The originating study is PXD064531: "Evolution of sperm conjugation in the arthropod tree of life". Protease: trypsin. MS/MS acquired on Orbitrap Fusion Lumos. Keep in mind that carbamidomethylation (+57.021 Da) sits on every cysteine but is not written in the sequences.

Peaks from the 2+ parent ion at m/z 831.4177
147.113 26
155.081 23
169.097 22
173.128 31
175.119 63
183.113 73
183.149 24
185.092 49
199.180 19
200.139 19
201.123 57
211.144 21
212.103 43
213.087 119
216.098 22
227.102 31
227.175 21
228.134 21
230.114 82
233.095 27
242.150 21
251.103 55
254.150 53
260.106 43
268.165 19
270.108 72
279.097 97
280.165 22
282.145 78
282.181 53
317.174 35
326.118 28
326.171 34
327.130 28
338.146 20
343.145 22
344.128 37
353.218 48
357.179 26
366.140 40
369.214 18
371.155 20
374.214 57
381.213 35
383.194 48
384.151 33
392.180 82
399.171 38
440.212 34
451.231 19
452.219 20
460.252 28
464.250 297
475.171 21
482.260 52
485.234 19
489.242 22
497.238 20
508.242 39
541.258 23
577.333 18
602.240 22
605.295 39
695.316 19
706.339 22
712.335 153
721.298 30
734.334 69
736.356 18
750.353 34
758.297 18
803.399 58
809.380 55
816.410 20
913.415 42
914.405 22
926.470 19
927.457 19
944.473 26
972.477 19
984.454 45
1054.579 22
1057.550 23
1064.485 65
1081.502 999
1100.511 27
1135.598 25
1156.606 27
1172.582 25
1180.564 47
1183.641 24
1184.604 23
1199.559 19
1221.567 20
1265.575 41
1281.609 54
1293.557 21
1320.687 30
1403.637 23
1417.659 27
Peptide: [-17.0265]-QAVVTVPAYFNDAQR (99%)
PTMs: cyclisation to pyroglutamate on the N-terminus
Molecular formula: C75H112N20O23
Precursor error: -0.0 ppm
Cleavages seen: 10 of 14
Neutral mass: 1660.821 Da
What each peak is: 175.119 y1 +R, 374.214 y3 +AQ, 489.242 y4 +D, 750.353 y6 +FN, 913.415 y7 +Y, 984.454 y8 +A, 1081.502 y9 +P, 541.258 y9^2, 1180.564 y10 +V, 1281.609 y11 +T, 282.145 b3 +[-17.0265]-QAV, 381.213 b4 +V, 482.260 b5 +T, 1064.485 y9-17, 464.250 b5-18, 155.081 a2, 254.150 a3, 353.218 a4, 169.097 internal-PA, 173.128 internal-VT-28, 183.113 internal-VT-18, 201.123 internal-VT, 268.165 internal-VPA, 369.214 internal-TVPA